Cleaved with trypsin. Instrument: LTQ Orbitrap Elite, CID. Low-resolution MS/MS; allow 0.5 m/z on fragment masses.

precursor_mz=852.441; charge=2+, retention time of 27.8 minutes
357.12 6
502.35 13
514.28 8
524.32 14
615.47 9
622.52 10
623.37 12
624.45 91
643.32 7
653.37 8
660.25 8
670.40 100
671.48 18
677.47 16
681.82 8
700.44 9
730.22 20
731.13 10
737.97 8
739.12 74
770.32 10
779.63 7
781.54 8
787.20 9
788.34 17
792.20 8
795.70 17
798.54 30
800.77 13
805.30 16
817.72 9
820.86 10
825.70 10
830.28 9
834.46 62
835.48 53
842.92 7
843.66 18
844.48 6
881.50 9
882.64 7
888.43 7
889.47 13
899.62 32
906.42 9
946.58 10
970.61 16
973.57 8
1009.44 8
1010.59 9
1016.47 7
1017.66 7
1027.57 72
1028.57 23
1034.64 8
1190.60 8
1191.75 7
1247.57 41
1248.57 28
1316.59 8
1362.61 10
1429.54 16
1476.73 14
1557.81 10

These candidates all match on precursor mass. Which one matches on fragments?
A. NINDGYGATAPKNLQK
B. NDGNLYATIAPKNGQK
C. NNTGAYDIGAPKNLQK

Answer: A
Matching b and y ions: 21 for A, 10 for B and 10 for C.

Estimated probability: 0.98
Ions assigned:
y(4) 502.35
b(5) 514.28
y(12)-H2O^2+ 615.47
y(12)^2+ 624.45
b(6)-NH3 660.25
b(6) 677.47
y(13)^2+ 681.82
y(14)^2+ 739.12
b(15)^2+ 779.63
y(7)-NH3 781.54
b(8)-NH3 788.34
y(15)^2+ 795.70
y(7) 798.54
b(8) 805.30
parent-H2O^2+ 843.66
y(8)-H2O 881.50
b(9)-H2O 888.43
b(9)-NH3 889.47
y(8) 899.62
b(9) 906.42
y(9) 970.61
y(10)-H2O 1009.44
y(10)-NH3 1010.59
y(10) 1027.57
y(10) isotope 1028.57
y(11) 1190.60
y(11) isotope 1191.75
y(12) 1247.57
y(12) isotope 1248.57
b(13) 1316.59
y(13) 1362.61
b(14) 1429.54
y(14) 1476.73
b(15) 1557.81